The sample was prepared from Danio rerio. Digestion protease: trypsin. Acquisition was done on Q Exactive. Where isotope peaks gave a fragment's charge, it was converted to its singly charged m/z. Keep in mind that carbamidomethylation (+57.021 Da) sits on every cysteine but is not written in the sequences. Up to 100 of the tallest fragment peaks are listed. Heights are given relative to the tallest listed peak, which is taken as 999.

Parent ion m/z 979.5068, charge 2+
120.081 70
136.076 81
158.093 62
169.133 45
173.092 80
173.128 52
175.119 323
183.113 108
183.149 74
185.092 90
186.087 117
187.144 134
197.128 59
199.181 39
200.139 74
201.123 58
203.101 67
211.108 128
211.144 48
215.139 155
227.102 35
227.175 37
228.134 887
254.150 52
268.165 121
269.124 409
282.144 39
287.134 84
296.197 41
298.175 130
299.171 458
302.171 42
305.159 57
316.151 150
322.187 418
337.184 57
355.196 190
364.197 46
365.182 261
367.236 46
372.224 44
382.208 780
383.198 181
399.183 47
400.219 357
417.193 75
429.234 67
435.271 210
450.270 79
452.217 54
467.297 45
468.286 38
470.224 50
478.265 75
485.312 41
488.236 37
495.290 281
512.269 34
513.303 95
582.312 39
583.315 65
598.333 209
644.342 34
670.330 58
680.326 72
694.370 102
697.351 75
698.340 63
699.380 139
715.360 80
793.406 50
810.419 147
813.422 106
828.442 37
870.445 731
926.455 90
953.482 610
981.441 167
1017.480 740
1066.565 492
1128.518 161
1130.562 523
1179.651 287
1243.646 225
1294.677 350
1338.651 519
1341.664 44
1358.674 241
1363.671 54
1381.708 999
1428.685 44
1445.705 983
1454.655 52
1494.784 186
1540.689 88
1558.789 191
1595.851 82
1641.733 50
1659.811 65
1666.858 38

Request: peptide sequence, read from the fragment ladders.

The precursor at m/z 979.5068 with charge 2+ has a neutral mass of 1956.999 Da.

The y series is read from the C-terminus and starts from water plus a proton (19.018):
y1 175.119: +156.101 = R
y2 322.187: +147.068 = F
y3 435.271: +113.084 = L/I
y4 598.333: +163.062 = Y
y5 699.380: +101.047 = T
y6 813.422: +114.042 = N
y7 870.445: +57.023 = G
y8 1017.480: +147.035 = M(+15.99)
y9 1130.562: +113.082 = L/I
y10 1243.646: +113.084 = L/I
y11 1358.674: +115.028 = D
y12 1445.705: +87.031 = S
y13 1558.789: +113.084 = L/I
The whole peptide (MH+) lies 399.22 above the last y ion, matching residues not identified by this step

Starting from a proton (1.007), the b series reads from the N-terminus:
b2 228.134: +227.127 = a gap (could be A + R, or L/I + N, or Q + V, in either order)
b3 299.171: +71.037 = A
b4 400.219: +101.048 = T
b5 513.303: +113.084 = L/I
b7 715.360: +202.057 = a gap (could be D + S, in either order)
b8 828.442: +113.082 = L/I

Combined: {227.127}ATLSDLLM(ox)GNTYLFR. These steps give only the mass of each gap. Mass does not tell L from I, so L stands for either.

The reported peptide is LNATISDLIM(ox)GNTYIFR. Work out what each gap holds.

227.127: LN, 227.127 by calculation
Calculated mass 1956.998 Da; observed 1956.999 Da.

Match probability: 0.99
Matched peaks: Imm-F = 120.081, Imm-Y = 136.076, y_1-17 = 158.093, AT internal = 173.092, IS-28 internal = 173.128, y_1 = 175.119, IS-18 internal = 183.113, NA internal = 186.087, TI-28 internal = 187.144, TI-18 internal = 197.128, LI-28 internal = 199.181, a_2 = 200.139, IS internal = 201.123, b_2-17 = 211.108, TI internal = 215.139, LI internal = 227.175, b_2 = 228.134, NAT-18 internal = 269.124, b_3-17 = 282.144, NAT internal = 287.134, b_3 = 299.171, TIS internal = 302.171, y_2-17 = 305.159, ISD internal = 316.151, y_2 = 322.187, a_4 = 372.224, b_4-18 = 382.208, b_4 = 400.219, ISDL internal = 429.234, y_3 = 435.271, b_5-18 = 495.290, b_5 = 513.303, y_4 = 598.333, b_7-18 = 697.351, b_7-17 = 698.340, y_5 = 699.380, b_7 = 715.360, y_6 = 813.422, b_8 = 828.442, y_7 = 870.445, y_8-64 = 953.482, y_8 = 1017.480, y_9-64 = 1066.565, y_9 = 1130.562, y_10-64 = 1179.651, y_10 = 1243.646, y_11-64 = 1294.677, y_11 = 1358.674, y_12-64 = 1381.708, y_12-17 = 1428.685, y_12 = 1445.705, y_13-64 = 1494.784, y_13 = 1558.789